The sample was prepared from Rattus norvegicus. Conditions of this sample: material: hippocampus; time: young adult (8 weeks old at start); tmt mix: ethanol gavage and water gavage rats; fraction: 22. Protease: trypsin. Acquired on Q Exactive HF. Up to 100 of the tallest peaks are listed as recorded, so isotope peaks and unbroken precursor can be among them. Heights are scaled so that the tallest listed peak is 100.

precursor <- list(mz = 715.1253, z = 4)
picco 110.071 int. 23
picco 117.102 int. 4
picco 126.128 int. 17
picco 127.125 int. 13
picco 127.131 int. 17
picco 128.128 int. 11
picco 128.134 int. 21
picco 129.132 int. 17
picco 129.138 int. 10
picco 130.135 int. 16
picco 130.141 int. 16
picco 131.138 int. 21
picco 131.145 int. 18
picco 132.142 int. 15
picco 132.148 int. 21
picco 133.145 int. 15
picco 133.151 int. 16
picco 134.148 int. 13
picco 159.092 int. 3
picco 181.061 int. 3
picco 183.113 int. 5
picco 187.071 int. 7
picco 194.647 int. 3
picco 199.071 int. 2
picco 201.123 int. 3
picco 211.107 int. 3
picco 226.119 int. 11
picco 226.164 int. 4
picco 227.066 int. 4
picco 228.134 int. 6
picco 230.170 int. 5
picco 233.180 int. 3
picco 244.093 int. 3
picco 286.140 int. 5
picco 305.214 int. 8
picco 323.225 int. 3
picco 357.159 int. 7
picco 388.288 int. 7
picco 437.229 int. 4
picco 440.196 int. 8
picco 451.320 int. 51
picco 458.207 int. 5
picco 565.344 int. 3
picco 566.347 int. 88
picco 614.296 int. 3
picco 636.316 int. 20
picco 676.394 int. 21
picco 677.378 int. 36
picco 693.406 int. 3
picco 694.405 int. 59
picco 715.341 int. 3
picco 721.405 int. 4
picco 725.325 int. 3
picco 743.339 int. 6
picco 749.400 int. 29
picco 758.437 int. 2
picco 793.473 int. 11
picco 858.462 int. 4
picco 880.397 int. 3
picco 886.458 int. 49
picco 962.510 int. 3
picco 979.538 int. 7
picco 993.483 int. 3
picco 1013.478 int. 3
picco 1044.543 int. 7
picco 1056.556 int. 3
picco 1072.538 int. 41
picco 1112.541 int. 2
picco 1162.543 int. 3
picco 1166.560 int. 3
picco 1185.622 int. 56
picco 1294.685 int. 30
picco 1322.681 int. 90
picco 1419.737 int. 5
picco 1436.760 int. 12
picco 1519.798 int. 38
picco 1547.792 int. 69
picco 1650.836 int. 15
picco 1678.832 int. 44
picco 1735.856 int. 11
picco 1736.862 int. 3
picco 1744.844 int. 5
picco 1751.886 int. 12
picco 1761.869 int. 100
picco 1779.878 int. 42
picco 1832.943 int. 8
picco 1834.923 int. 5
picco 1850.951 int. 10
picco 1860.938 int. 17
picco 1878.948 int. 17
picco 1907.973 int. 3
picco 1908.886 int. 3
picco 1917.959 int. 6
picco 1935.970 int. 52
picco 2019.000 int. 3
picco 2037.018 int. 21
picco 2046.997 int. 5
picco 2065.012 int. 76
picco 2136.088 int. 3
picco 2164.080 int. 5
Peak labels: 451.32 y1 +K[TMTpro], 226.16 y1++, 566.35 y2 +D, 694.41 y3 +Q, 793.47 y4 +V, 979.54 y6 +GE, 636.32 b3 +[TMTpro]-SDE, 749.40 b4 +I, 886.46 b5 +H, 1072.54 b6 +W, 1185.62 b7 +L, 1322.68 b8 +H, 1419.74 b9 +P, 1547.79 b10 +Q, 1678.83 b11 +M, 1779.88 b12 +T, 1878.95 b13 +V, 1935.97 b14 +G, 2065.01 b15 +E, 2164.08 b16 +V, 676.39 y3-H2O, 677.38 y3-NH3, 962.51 y6-NH3, 1761.87 b12-H2O, 1860.94 b13-H2O, 1917.96 b14-H2O, 2047.00 b15-H2O, 721.41 a4, 858.46 a5, 1044.54 a6, 1294.69 a8, 1519.80 a10, 1650.84 a11, 1751.89 a12, 1850.95 a13, 1907.97 a14, 2037.02 a15, 2136.09 a16, 183.11 internal TV-H2O, 187.07 internal GE, 201.12 internal TV, 226.12 internal PQ, 228.13 internal VQ, 244.09 internal QD, 286.14 internal VGE, 357.16 internal PQM, 437.23 internal IHW, 458.21 internal PQMT, 614.30 internal PQMTVG, 110.07 Imm-H, 159.09 Imm-W, 305.21 tag ion, 126.13 reporter, 127.13 reporter, 127.13 reporter, 128.13 reporter, 128.13 reporter, 129.13 reporter, 129.14 reporter, 130.14 reporter, 130.14 reporter, 131.14 reporter, 131.15 reporter, 132.14 reporter, 132.15 reporter, 133.15 reporter, 133.15 reporter, 134.15 reporter
Putative peptide: [TMTpro]-SDEIHWLHPQMTVGEVQDK[TMTpro], near certain, 99%
Calculated monoisotopic mass: 2856.4726 Da | Mass error: -0.2 ppm | Share of listed intensity explained: 92% | Cleavages seen: 16 of 18 | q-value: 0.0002 | Protein: Protein-tyrosine kinase 2-beta (Ptk2b, P70600) | Stretches of unproven order: S1-E3